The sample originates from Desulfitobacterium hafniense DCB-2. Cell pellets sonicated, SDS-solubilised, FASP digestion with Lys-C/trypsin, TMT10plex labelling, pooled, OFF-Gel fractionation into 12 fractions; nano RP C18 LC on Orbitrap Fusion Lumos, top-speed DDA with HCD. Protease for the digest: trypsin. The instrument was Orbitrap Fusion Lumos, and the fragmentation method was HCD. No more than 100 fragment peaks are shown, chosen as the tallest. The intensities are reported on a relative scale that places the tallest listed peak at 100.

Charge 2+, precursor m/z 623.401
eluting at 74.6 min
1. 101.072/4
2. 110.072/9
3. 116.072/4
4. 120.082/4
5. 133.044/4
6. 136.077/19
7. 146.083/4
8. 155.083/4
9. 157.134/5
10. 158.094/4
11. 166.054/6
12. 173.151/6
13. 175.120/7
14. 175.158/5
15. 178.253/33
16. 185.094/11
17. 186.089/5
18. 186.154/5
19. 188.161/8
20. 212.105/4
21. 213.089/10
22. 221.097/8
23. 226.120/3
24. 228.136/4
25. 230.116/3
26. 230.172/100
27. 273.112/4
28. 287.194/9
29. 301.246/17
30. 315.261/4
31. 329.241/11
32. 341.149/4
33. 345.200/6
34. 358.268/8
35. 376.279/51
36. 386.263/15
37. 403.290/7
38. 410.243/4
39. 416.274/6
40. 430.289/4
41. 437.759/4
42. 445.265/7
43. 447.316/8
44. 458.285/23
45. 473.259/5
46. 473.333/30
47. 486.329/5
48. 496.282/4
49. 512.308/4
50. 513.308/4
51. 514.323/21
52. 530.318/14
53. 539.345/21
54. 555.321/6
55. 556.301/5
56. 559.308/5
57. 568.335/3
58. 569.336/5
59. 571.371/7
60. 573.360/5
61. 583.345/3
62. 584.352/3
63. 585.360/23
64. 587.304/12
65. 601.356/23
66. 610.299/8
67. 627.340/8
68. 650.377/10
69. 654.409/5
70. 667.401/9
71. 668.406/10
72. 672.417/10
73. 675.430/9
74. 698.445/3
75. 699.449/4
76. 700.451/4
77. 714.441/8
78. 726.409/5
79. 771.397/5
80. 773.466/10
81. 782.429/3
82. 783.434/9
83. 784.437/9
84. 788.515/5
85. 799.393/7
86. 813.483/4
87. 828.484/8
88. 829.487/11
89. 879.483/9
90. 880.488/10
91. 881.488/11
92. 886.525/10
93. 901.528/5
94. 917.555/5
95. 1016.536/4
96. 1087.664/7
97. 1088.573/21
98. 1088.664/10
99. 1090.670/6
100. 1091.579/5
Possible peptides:
#1 (+229.16)-VEITTPK(+229.16): 0.98
Theoretical neutral mass: 1244.7746 Da; Bonds covered: 6 of 6; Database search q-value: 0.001; Protein match: CheC, inhibitor of MCP methylation / FliN fusion protein (Dhaf_4142, B8FTQ8)
Fragment assignments:
- y1, 376.28
- y2, 473.33
- y4, 675.43
- y5, 788.52
- y6, 917.56
- b1, 329.24
- b2, 458.29
- b3, 571.37
- b4, 672.42
- b5, 773.47
- y1-H2O, 358.27
- b4-H2O, 654.41
- a1, 301.25
- a2, 430.29
- cleaved tag, 230.17